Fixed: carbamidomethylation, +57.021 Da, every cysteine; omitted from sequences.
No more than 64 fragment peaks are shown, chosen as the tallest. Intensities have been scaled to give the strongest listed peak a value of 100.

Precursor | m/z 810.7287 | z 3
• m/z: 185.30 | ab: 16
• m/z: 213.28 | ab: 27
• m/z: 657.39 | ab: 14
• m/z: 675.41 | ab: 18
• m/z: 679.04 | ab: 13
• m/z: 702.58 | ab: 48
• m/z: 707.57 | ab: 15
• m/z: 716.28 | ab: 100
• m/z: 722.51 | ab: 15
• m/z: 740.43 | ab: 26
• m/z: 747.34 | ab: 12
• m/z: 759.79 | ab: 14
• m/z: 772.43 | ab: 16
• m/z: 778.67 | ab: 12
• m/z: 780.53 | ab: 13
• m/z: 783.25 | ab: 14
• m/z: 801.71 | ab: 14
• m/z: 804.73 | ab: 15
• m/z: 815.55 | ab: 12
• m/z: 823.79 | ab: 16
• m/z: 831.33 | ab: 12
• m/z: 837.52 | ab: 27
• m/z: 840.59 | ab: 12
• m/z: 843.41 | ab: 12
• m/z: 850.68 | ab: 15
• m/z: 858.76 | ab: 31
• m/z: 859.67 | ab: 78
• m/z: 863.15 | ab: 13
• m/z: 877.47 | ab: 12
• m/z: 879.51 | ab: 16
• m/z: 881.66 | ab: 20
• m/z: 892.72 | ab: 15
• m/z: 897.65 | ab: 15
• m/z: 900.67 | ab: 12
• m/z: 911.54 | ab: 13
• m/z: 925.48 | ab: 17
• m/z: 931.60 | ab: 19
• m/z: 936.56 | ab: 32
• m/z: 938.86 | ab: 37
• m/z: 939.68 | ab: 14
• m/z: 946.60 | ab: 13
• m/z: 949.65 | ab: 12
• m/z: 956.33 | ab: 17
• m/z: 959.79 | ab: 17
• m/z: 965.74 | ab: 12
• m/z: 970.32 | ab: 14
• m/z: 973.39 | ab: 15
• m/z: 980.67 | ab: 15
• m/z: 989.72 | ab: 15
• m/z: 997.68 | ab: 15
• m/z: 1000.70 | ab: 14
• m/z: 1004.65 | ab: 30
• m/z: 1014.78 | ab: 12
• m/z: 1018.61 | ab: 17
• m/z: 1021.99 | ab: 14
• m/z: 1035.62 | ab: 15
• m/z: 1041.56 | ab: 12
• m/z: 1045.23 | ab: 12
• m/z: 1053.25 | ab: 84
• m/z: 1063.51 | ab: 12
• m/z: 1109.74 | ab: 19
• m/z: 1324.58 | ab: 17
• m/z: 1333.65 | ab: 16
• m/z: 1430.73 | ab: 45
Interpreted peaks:
y7 722.51
y8 837.52
y9 936.56
y10 1035.62
y13 1333.65
y14 1430.73
y14++ 716.28
y15++ 780.53
y17++ 881.66
y19++ 1004.65
y20++ 1053.25
y20+++ 702.58
y21++ 1109.74
y21+++ 740.43
b2 213.28
b9 1000.70
y10-NH3 1018.61
a2 185.30
y18++ or b18-H2O++ 938.86
Match: LVLPMDDSEPPSNVVDNARHGPA (confidence 0.99)
Modified residues: none
Elemental formula: C103H164N30O36S
Intensity explained: 46%
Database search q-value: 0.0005
From protein: Sodium/hydrogen exchanger (SLC9A6, A0ABM5EWS4)
Location: 824-846
Taxon: Pogona vitticeps
Precursor neutral mass: 2429.164 Da
Order not shown by the fragments: L1-V2, M5-D6, D7-S8, P11-N13, N17-A23

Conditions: The origin of the sample is Pogona vitticeps. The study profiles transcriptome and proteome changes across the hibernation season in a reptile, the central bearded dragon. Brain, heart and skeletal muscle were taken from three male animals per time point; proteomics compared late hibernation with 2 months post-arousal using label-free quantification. Proteins were subjected to digestion with trypsin. Run on Orbitrap Fusion Lumos. Fragment m/z values are accurate only to about 0.5.